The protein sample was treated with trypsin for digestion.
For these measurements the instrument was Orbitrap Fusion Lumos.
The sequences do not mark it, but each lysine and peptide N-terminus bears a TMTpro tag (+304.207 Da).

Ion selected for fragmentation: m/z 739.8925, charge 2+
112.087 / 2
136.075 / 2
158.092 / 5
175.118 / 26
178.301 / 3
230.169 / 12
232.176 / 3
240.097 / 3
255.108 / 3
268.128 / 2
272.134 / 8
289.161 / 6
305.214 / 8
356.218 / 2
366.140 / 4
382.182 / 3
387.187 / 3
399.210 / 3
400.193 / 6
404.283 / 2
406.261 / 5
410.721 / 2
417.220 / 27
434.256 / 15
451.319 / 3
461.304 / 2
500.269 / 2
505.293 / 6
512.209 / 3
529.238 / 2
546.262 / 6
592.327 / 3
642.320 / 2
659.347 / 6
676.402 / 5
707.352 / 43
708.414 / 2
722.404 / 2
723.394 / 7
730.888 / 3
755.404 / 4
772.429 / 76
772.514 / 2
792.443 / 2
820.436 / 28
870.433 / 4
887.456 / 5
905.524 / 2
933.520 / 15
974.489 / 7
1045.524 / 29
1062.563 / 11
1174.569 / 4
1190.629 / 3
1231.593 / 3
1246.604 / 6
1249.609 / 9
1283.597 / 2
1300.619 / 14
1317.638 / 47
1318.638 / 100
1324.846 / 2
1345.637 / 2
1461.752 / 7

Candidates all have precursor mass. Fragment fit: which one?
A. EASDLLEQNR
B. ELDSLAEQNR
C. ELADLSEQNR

EASDLLEQNR, listed as A. Totals of matched b and y ions: 17 for A, 9 for B and 9 for C.

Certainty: confident
Peak labels: 112.09 -> immonium R-NH3 | 158.09 -> y1-NH3 | 175.12 -> y1 | 272.13 -> y2-NH3 | 289.16 -> y2 | 305.21 -> intact tag | 356.22 -> internal LLE | 387.19 -> internal ASDL | 399.21 -> y3-H2O | 400.19 -> y3-NH3 | 406.26 -> a1 | 417.22 -> y3 | 434.26 -> b1 | 505.29 -> b2 | 529.24 -> y4-NH3 | 546.26 -> y4 | 592.33 -> b3 | 642.32 -> y5-NH3 | 659.35 -> y5 | 707.35 -> b4 | 730.89 -> precursor-H2O²⁺ | 755.40 -> y6-NH3 | 772.43 -> y6 | 792.44 -> a5 | 820.44 -> b5 | 870.43 -> y7-NH3 | 887.46 -> y7 | 905.52 -> a6 | 933.52 -> b6 | 974.49 -> y8 | 1045.52 -> y9 | 1062.56 -> b7 | 1190.63 -> b8